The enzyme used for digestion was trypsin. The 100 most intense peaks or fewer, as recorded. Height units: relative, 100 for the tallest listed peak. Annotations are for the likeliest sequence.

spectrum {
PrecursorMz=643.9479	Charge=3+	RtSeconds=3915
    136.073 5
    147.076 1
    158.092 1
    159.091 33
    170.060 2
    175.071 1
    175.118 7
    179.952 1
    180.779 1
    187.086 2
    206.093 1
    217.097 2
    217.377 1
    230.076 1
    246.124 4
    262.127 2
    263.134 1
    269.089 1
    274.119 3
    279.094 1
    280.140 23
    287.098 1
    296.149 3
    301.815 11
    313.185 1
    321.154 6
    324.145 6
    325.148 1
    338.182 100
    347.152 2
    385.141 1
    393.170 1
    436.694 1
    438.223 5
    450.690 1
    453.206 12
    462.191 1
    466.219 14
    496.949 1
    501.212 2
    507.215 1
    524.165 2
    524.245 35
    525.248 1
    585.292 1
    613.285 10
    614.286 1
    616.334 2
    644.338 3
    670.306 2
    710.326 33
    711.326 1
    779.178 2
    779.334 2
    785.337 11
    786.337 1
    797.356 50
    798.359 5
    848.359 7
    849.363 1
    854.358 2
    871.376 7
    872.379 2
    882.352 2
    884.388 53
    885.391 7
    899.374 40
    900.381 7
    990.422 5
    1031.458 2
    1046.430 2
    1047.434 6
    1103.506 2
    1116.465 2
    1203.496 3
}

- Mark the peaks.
  y1	175.118
y2	338.182
y3	453.206
y4	524.245
y5	710.326
y6	797.356
y7	884.388
y8	1031.458
b3	280.140
b4	466.219
b5	613.285
b6	670.306
b7	785.337
b7(2+)	393.170
b8	899.374
y1-NH3	158.092
y2-NH3	321.154
y4-NH3	507.215
y5-NH3(2+)	347.152
b3-H2O	262.127
b8-NH3	882.352
b11-NH3	1203.496
a4	438.223
a5	585.292
int. SS-CO	147.076
int. SS	175.071
int. DN	230.076
int. SW-CO	246.124
int. SW	274.119
int. DY	279.094
int. GDN	287.098
int. HW-CO	296.149
int. HW	324.145
Y immonium	136.073
W immonium	159.091
b3-H2O 13C	263.134
int. HW 13C	325.148
y4 13C	525.248
b5 13C	614.286
y5 13C	711.326
b7 13C	786.337
y6 13C	798.359
y7 13C	885.391
b8 13C	900.381

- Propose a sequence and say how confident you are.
  AAHWFGDNFSSWADYR [99%]

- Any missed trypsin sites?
  No missed sites.

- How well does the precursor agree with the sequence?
  Against the calculated m/z of 643.9483, the error is -0.6 ppm.

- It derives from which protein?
  alpha-glucosidase (SMACR_08660, A0A8S8ZKC9), residues 558 to 573.

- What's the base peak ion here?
  The peak at m/z 338.182 is the ion y2, which here means the last 2 residues (YR), charge 1+.